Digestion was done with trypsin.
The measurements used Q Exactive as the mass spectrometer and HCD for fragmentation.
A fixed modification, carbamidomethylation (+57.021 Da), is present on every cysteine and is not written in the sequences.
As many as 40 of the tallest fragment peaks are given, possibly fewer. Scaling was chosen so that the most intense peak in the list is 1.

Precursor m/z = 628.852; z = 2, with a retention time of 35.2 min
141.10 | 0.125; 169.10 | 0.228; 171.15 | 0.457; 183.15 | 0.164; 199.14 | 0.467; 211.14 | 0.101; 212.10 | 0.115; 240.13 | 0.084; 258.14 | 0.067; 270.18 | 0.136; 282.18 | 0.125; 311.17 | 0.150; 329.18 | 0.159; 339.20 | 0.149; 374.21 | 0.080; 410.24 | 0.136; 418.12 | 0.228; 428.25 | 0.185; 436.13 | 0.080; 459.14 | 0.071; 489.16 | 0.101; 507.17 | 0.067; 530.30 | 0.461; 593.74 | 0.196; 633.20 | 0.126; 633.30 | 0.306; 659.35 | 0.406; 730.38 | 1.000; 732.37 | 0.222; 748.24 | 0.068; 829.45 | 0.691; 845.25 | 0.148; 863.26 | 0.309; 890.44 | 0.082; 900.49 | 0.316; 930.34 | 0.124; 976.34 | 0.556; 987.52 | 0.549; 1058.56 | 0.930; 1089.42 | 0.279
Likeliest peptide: VVASAVAEGVQAR
Certainty: 99%
Mods: none
Chemical formula: C53H93N17O18
Calculated monoisotopic mass: 1255.6884 Da
Matched intensity: 61%
Backbone bonds with an ion: 8 of 12
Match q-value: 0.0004
Neutral mass: 1255.689 Da
Fragment assignments:
a2	171.15
b2	199.14
internal VAS-H2O	240.13
internal VAS	258.14
b3	270.18
internal VASA	329.18
b4-H2O	339.20
y3	374.21
b5-H2O	410.24
b5	428.25
y5	530.30
y6	659.35
y7	730.38
y8	829.45
y9	900.49
y10	987.52
y11	1058.56